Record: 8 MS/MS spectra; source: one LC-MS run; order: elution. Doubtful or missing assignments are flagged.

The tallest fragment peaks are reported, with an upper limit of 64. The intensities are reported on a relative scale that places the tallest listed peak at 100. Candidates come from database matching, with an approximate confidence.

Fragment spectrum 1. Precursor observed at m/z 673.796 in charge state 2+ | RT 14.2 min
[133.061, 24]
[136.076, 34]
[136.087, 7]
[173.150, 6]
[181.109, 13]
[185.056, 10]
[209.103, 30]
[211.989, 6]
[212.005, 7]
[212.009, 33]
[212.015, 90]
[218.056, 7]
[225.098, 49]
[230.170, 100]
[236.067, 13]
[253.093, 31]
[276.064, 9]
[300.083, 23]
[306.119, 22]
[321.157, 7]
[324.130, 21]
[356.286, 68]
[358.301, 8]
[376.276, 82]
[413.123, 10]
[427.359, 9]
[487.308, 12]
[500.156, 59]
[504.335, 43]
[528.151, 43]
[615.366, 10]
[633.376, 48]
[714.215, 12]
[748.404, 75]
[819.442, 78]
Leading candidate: DC[Carbamidomethyl]DHADEQK[TMT6plex] 99%
Mods: carbamidomethylation on C2 and a TMT 6/10/11-plex tag on K9; Formula: C50[13C]4H84N15[15N]O22S; Cleavages seen: 6 of 8; Protein's organism: Mus musculus; Residues the ladder does not order: D1-C2, D3-H4
Fragment ions: 230.170 is cleaved tag, 276.064 is b_2, 324.130 is int DHA, 376.276 is y_1, 413.123 is b_7-H2O 2+, 487.308 is y_2-NH3, 500.156 is a_4, 504.335 is y_2, 528.151 is b_4, 615.366 is y_3-H2O, 633.376 is y_3, 714.215 is b_6, 748.404 is y_4, 819.442 is y_5

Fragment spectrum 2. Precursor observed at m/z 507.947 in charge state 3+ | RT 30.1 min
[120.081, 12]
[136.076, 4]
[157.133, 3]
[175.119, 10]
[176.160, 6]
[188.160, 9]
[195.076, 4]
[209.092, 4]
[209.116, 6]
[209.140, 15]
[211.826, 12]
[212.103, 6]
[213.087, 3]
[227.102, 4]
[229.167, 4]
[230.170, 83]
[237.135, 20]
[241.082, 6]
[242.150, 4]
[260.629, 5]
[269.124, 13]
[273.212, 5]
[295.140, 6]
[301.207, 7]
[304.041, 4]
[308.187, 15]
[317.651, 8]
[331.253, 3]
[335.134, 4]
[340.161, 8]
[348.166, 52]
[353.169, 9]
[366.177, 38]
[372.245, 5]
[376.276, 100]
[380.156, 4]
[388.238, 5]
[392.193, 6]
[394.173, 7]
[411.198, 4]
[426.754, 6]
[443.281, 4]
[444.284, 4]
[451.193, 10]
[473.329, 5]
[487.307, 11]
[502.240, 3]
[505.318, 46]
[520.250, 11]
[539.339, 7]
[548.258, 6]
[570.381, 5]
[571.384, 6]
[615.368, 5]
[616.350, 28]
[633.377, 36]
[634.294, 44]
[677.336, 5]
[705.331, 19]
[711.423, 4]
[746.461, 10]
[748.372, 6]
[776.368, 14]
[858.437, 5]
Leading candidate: HVEPGNAAIQEK[TMT6plex] 99%
Mods: a TMT 6/10/11-plex tag on K12; Formula: C63[13C]4H109N18[15N]O21; Cleavages seen: 9 of 11; Protein's organism: Mus musculus; Residues the ladder does not order: H1-V2, P4-G5
Fragment ions: 209.092 is int EP-H2O, 209.140 is a_2, 227.102 is int EP, 230.170 is cleaved tag, 237.135 is b_2, 242.150 is int IQ, 260.629 is b_5 2+, 269.124 is int PGN, 308.187 is y_3-H2O 2+, 317.651 is b_6 2+, 340.161 is int PGNA, 348.166 is b_3-H2O, 353.169 is b_7 2+, 366.177 is b_3, 376.276 is y_1, 411.198 is int PGNAA, 487.307 is y_2-H2O, 502.240 is b_5-H2O, 505.318 is y_2, 520.250 is b_5, 615.368 is y_3-H2O, 616.350 is y_3-NH3, 633.377 is y_3, 634.294 is b_6, 677.336 is a_7, 705.331 is b_7, 746.461 is y_4, 748.372 is a_8, 776.368 is b_8

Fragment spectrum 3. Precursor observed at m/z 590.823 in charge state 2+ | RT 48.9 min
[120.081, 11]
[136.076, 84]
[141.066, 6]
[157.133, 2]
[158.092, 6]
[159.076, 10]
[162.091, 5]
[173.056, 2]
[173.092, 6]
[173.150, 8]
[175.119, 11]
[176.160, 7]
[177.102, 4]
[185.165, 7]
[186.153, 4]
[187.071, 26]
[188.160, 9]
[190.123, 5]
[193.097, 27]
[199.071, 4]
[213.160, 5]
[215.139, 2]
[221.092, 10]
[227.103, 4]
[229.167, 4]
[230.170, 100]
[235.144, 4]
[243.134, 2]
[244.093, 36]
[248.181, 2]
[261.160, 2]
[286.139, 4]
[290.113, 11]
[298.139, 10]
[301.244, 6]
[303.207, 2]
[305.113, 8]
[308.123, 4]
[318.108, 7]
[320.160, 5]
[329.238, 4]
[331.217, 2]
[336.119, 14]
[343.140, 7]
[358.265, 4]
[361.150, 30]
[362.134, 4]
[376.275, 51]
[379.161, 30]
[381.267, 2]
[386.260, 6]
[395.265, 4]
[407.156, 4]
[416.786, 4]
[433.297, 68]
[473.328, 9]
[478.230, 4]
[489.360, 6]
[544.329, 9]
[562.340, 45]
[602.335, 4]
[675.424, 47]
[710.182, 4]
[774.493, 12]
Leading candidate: ADGYVLEGK[TMT6plex] 99%
Mods: a TMT 6/10/11-plex tag on K9; Formula: C50[13C]4H86N11[15N]O17; Cleavages seen: 7 of 8; Protein's organism: Mus musculus; Residues the ladder does not order: A1-D2
Fragment ions: 136.076 is imm Y, 159.076 is a_2, 173.056 is int DG, 185.165 is int VL-CO, 187.071 is b_2, 193.097 is int GY-CO, 213.160 is int VL, 215.139 is int LE-CO, 221.092 is int GY, 230.170 is cleaved tag, 243.134 is int LE, 244.093 is b_3, 320.160 is int GYV, 336.119 is int DGY, 358.265 is y_1-H2O, 376.275 is y_1, 379.161 is a_4, 407.156 is b_4, 433.297 is y_2, 544.329 is y_3-H2O, 562.340 is y_3, 675.424 is y_4, 774.493 is y_5

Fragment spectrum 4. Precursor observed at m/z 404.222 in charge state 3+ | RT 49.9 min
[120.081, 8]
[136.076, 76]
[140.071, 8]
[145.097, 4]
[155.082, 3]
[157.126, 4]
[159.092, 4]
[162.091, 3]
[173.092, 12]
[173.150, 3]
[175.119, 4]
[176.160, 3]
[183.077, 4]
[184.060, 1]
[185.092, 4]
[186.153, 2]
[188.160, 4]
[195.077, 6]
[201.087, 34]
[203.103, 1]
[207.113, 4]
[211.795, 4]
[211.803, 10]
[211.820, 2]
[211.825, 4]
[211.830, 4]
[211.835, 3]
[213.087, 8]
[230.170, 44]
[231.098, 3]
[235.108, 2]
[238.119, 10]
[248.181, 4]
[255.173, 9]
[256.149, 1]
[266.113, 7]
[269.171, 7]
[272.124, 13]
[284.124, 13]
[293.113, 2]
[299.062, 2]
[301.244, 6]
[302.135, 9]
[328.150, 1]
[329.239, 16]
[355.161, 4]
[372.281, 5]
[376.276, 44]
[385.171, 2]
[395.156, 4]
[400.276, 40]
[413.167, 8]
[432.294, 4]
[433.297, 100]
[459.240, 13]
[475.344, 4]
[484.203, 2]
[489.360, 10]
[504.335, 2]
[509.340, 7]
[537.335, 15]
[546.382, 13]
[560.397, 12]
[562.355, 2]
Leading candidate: ETAEAYLGK[TMT6plex] 98%
Mods: a TMT 6/10/11-plex tag on K9; Formula: C51[13C]4H88N11[15N]O18; Cleavages seen: 5 of 8; Protein's organism: Mus musculus; Residues the ladder does not order: E1-T2, E4-Y6
Fragment ions: 136.076 is imm Y, 145.097 is int TA-CO, 155.082 is int TA-H2O, 173.092 is int TA, 183.077 is int AE-H2O, 201.087 is int AE, 203.103 is a_2, 207.113 is int AY-CO, 213.087 is b_2-H2O, 230.170 is cleaved tag, 231.098 is b_2, 235.108 is int AY, 272.124 is int AEA, 284.124 is b_3-H2O, 302.135 is b_3, 376.276 is y_1, 413.167 is b_4-H2O, 433.297 is y_2, 484.203 is b_5-H2O, 546.382 is y_3

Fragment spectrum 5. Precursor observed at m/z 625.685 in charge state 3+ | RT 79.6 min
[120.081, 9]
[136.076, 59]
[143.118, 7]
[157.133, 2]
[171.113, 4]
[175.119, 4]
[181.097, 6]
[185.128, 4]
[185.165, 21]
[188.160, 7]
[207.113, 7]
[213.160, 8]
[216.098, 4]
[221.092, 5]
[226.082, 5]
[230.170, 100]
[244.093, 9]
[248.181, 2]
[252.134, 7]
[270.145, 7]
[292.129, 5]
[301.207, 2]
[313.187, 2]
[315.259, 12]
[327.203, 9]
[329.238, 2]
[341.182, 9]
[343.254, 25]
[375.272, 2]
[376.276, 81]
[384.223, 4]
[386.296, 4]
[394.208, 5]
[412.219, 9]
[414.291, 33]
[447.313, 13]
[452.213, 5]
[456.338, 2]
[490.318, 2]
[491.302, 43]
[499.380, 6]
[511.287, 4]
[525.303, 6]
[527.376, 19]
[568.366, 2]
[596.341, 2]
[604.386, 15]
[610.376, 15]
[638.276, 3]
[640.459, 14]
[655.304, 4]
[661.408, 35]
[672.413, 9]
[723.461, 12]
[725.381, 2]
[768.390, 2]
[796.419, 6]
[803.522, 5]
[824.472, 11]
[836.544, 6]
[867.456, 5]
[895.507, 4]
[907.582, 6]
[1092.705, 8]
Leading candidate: VINEPTAAALAYGLDK[TMT6plex] 99%
Mods: a TMT 6/10/11-plex tag on K16; Formula: C82[13C]4H140N19[15N]O26; Cleavages seen: 11 of 15; Protein's organism: Mus musculus; Residues the ladder does not order: V1-I2, E4-A7
Fragment ions: 136.076 is imm Y, 185.165 is a_2, 213.160 is b_2, 230.170 is cleaved tag, 252.134 is int PTA-H2O, 270.145 is int PTA, 292.129 is int AYG, 327.203 is b_3, 341.182 is int PTAA, 376.276 is y_1, 412.219 is int PTAAA, 491.302 is y_2, 525.303 is int PTAAAL, 604.386 is y_3, 661.408 is y_4, 725.381 is b_7, 796.419 is b_8, 824.472 is y_5, 867.456 is b_9, 895.507 is y_6

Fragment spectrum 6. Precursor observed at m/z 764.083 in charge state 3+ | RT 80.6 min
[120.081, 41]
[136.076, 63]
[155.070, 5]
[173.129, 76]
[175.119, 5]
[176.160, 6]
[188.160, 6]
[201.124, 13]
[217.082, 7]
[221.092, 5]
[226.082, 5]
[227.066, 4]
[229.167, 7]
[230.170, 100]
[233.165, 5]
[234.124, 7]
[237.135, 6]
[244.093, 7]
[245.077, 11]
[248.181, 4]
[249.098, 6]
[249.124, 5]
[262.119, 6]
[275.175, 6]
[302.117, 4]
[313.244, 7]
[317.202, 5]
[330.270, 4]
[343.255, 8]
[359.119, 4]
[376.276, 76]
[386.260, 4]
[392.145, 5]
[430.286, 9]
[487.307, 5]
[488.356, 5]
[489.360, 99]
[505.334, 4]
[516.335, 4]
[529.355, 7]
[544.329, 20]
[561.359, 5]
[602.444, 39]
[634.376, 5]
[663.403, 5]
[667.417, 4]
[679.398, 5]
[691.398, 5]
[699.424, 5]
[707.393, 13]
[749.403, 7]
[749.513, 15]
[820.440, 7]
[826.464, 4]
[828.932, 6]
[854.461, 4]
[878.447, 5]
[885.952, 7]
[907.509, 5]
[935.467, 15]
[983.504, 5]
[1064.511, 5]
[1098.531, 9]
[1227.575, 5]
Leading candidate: SIYGEK[TMT6plex]FEDENFILK[TMT6plex] 85%; alternatively none of these 15%
Mods: a TMT 6/10/11-plex tag on K6 and a TMT 6/10/11-plex tag on K15; Formula: C101[13C]8H166N20[15N]2O31; Cleavages seen: 6 of 14; Protein's organism: Mus musculus; Residues the ladder does not order: S1-I2, Y3-K6, F7-N11
Fragment ions: 120.081 is imm F, 136.076 is imm Y, 173.129 is a_2, 201.124 is b_2, 217.082 is int ED-CO, 221.092 is int YG, 226.082 is int EN-H2O, 227.066 is int ED-H2O, 230.170 is cleaved tag, 234.124 is int NF-CO, 244.093 is int EN, 245.077 is int ED, 262.119 is int NF, 359.119 is int DEN, 376.276 is y_1, 392.145 is int FED, 487.307 is int EK[TMT6plex], 489.360 is y_2, 505.334 is int K[TMT6plex]F, 544.329 is int GEK[TMT6plex], 602.444 is y_3, 634.376 is int EK[TMT6plex]F, 691.398 is int GEK[TMT6plex]F, 707.393 is int YGEK[TMT6plex], 749.403 is int K[TMT6plex]FED, 749.513 is y_4, 907.509 is b_6

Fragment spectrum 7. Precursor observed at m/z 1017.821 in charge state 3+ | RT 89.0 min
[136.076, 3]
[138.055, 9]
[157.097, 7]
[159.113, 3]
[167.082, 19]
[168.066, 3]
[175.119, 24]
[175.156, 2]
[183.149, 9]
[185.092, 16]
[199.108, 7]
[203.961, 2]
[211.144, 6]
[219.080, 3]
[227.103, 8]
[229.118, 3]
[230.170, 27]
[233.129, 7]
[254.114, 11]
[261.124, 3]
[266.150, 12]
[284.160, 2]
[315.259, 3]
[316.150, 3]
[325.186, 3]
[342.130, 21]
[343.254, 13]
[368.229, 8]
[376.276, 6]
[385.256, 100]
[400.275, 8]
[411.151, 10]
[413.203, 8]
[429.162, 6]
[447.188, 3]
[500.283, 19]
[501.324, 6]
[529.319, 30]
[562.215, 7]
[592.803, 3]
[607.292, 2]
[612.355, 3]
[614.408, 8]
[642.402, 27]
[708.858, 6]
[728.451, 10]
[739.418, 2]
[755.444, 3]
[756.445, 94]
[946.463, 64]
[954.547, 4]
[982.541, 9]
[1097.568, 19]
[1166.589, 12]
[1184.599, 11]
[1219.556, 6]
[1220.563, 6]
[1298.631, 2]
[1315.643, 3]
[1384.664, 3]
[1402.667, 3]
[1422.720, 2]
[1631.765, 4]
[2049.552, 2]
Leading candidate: [TMT6plex]-IGELNPEDSMSP[Oxidation]SVEASDPYADDPIR with an M+2 precursor 85%; alternatively none of these 15%
Mods: a TMT 6/10/11-plex tag on the N-terminus and oxidation on P12; Formula: C126[13C]4H202N31[15N]O50S; Cleavages seen: 15 of 25; Protein's organism: Mus musculus; Residues the ladder does not order: P6-E7, P12-E15, A16-D18, P19-D22, P24-I25
Fragment ions: 136.076 is imm Y, 175.119 is y_1, 183.149 is int PI-CO, 199.108 is int PE-CO, 211.144 is int PI, 219.080 is int SM, 227.103 is int PE, 229.118 is int VE, 230.170 is cleaved tag, 233.129 is int PY-CO, 261.124 is int PY, 315.259 is a_1, 316.150 is int SVE, 325.186 is int LNP, 342.130 is int PED, 343.254 is b_1, 368.229 is y_3-NH3, 385.256 is y_3, 400.275 is b_2, 429.162 is int PEDS, 447.188 is int DPYA, 500.283 is y_4, 501.324 is a_3, 529.319 is b_3, 562.215 is int PYADD, 614.408 is a_4, 642.402 is b_4, 728.451 is a_5, 739.418 is b_5-NH3, 756.445 is b_5, 946.463 is y_8, 954.547 is a_7, 982.541 is b_7, 1097.568 is b_8, 1166.589 is b_9-H2O, 1184.599 is b_9, 1219.556 is y_11, 1220.563 is y_11 isotope, 1315.643 is b_10, 1384.664 is b_11-H2O, 1402.667 is b_11

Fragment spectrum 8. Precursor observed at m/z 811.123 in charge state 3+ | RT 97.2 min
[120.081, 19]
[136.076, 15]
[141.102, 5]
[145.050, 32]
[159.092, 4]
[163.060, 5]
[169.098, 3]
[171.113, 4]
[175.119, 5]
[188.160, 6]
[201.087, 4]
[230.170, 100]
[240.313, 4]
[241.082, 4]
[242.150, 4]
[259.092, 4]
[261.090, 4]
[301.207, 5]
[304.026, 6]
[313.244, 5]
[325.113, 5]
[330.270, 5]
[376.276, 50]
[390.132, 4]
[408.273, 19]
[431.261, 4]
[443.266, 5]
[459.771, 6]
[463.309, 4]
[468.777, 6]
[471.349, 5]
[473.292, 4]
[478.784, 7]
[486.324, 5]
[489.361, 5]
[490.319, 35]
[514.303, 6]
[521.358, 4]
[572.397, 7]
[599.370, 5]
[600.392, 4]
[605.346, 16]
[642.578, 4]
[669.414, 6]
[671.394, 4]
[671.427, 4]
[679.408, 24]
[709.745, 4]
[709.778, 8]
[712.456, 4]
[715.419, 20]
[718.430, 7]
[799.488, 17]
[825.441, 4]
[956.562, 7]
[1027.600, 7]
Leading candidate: [TMT6plex]-KIEDLGAAMEEALILDNK[TMT6plex] 50%; alternatively K[TMT6plex]IEDLGAAMEEALILDNK[TMT6plex] 50%
Protein's organism: Mus musculus
Fragment ions under the best match: 230.170 is cleaved tag, 242.150 is int LGA, 330.270 is a_1, 376.276 is y_1, 390.132 is int MEE, 443.266 is b_6 2+, 471.349 is b_2, 473.292 is y_2-NH3, 478.784 is b_7 2+, 490.319 is y_2, 514.303 is b_8 2+, 572.397 is a_3, 600.392 is b_3, 605.346 is y_3, 715.419 is b_4, 718.430 is y_4, 956.562 is b_7, 1027.600 is b_8

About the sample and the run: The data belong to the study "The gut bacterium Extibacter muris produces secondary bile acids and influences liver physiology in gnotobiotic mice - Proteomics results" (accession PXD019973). The biological material was derived from Mus musculus. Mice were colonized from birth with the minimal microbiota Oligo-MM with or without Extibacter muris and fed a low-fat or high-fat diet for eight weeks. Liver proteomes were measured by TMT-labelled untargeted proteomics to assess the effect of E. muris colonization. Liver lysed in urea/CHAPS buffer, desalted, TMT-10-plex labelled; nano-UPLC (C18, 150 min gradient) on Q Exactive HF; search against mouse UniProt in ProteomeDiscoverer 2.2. Sample conditions: material: liver. Digestion enzyme: trypsin. Which instrument? Q Exactive HF.